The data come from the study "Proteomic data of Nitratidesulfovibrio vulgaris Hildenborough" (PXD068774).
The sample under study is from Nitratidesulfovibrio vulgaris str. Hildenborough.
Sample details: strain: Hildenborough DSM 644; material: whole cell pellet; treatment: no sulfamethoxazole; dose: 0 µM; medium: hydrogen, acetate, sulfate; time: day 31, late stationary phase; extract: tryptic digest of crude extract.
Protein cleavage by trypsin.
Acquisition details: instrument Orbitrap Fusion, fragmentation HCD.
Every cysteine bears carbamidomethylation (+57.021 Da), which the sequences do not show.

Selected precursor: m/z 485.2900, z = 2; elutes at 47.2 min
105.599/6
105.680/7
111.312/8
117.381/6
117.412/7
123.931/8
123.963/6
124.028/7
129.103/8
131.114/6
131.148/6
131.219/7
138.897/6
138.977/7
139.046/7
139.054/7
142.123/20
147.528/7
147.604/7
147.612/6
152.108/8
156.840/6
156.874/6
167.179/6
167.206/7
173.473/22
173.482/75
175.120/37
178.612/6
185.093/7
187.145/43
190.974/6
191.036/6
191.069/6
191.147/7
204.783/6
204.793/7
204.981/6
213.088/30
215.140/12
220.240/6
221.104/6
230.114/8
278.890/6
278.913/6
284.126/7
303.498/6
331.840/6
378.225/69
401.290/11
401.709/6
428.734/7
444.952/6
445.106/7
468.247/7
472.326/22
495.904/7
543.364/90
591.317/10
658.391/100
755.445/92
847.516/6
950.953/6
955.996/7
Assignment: LTPDAALLR [99%]
PTMs: none | Matched intensity: 55% | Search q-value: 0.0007 | From protein: indole-3-glycerol-phosphate synthase (trpC, Q72EV0) | Residues: 137-145 | Order not shown by the fragments: L1-T2
Peak labels: y1 = 175.120, PD-CO internal = 185.093, a2 = 187.145, PD internal = 213.088, b2 = 215.140, PDA internal = 284.126, y7^2 = 378.225, y3 = 401.290, PDAAL internal = 468.247, y4 = 472.326, y5 = 543.364, y6 = 658.391, y7 = 755.445